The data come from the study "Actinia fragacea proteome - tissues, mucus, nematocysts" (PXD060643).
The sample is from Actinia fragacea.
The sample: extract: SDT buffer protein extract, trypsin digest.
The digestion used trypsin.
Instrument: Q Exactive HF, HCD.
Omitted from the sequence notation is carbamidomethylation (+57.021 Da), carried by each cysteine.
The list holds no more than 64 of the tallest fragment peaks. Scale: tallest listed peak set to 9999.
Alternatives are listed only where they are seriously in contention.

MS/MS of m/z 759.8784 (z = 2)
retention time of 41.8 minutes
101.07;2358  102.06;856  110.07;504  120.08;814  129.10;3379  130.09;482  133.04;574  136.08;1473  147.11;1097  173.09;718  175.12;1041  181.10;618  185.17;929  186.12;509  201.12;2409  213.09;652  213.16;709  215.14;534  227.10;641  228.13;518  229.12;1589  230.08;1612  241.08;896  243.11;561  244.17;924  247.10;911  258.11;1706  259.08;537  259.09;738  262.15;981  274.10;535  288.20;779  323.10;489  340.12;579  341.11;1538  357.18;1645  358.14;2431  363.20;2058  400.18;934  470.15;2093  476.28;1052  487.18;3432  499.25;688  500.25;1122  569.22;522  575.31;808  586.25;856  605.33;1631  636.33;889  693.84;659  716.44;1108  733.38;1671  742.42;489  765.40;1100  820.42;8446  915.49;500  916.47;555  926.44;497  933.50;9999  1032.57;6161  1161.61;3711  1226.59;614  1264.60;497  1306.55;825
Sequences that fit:
#1 DNQEVLSQELTSR | 99%
Molecular formula: C61H103N19O26 | Calculated monoisotopic mass: 1517.7322 Da | Mass error: +6.6 ppm | Matched intensity: 71% | Backbone bonds with an ion: 11 of 12 | Protein: Centrosome-associated protein CEP250-like (LOC116292767, A0A6P8HHX7) | Protein positions: 428-440 | Measured neutral mass: 1517.742 Da
Peak labels: 933.50 y8, 820.42 y7, 1032.57 y9, 1161.61 y10, 487.18 b4, 358.14 b3, 201.12 internal LS, 101.07 immonium Q, 470.15 b4-NH3, 363.20 y3, 258.11 internal QE, 733.38 y6, 357.18 internal QEV, 605.33 y5, 230.08 b2, 229.12 internal EV, 341.11 b3-NH3, 476.28 y4, 175.12 y1, 262.15 y2, 185.17 internal VL-CO, 636.33 y11-H2O²⁺, 586.25 b5, 102.06 immonium E, 213.16 internal VL, 340.12 b3-H2O, 243.11 internal NQ, 916.47 y8-NH3, 215.14 internal LT, 569.22 b5-NH3, 915.49 y8-H2O